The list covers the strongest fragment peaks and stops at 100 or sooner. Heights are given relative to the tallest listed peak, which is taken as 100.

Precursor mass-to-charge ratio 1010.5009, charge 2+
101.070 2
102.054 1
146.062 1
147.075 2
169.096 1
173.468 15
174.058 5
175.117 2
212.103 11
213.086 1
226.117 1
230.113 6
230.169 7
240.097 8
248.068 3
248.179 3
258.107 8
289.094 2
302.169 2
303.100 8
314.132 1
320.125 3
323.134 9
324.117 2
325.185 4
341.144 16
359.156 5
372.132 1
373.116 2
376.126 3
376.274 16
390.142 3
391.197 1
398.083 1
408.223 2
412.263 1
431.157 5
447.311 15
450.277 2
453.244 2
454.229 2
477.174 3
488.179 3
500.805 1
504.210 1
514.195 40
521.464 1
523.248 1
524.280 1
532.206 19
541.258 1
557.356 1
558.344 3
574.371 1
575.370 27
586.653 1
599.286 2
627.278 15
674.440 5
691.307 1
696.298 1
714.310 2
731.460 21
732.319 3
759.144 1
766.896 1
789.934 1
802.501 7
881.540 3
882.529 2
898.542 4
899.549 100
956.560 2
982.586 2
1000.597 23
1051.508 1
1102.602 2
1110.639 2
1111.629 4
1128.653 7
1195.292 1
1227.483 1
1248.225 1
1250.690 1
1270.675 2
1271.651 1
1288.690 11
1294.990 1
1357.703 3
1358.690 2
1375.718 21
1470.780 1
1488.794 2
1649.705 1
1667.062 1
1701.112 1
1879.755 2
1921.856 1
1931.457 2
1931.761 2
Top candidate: (+42.01)-MEQTLSC(+57.02)QTPAGVQAK(+229.16)
Reliability: 0.99
Modifications: acetylation on the N-terminus, carbamidomethylation on C7 and a TMT 6/10/11-plex tag on K16; Formula: C81[13C]4H143N22[15N]O29S2; Precursor mass error: -4.7 ppm; Backbone bonds with an ion: 15 of 15; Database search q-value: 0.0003; Protein: Cholesterol oxidase (CTHT_0027980, G0S7F7); Residues: 1-16; Organism: Chaetomium thermophilum; Observed mass: 2018.987 Da
Assignments:
101.070  imm. Q
102.054  imm. E
146.062  a1+
169.096  internal PA
174.058  b1+
212.103  internal QT-H2O
226.117  internal PAG
230.113  internal QT
230.169  tag ion
240.097  internal EQ-H2O
248.068  internal SC(+57.02)
258.107  internal EQ
289.094  internal C(+57.02)Q
302.169  internal TLS
303.100  b2+
325.185  internal PAGV
341.144  internal EQT-H2O
359.156  internal EQT
372.132  internal C(+57.02)QT-H2O
376.126  internal SC(+57.02)Q
376.274  y1+
390.142  internal C(+57.02)QT
431.157  b3+
447.311  y2+
453.244  internal PAGVQ
477.174  internal SC(+57.02)QT
500.805  y8++
504.210  a4+
514.195  b4-H2O+
524.280  internal PAGVQA
532.206  b4+
557.356  y3-H2O+
558.344  y3-NH3+
575.370  y3+
627.278  b5-H2O+
674.440  y4+
714.310  b6-H2O+
731.460  y5+
732.319  b6+
802.501  y6+
882.529  y7-NH3+
899.549  y7+
982.586  y8-H2O+
1000.597  y8+
1110.639  y9-H2O+
1111.629  y9-NH3+
1128.653  y9+
1270.675  y10-H2O+
1271.651  y10-NH3+
1288.690  y10+
1357.703  y11-H2O+
1358.690  y11-NH3+
1375.718  y11+
1470.780  y12-H2O+
1488.794  y12+

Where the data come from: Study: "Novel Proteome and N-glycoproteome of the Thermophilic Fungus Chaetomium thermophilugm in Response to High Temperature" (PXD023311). The analysed material came from Thermochaetoides thermophila. Recorded for this sample: strain: CGMCC 3.17990; material: mycelium; medium: CCM medium; time: 3 days growth; temperature: 30, 50 and 55 °C mixed in one TMT set; fraction: 13. Protein cleavage by trypsin. Acquisition: HCD on Q Exactive Plus.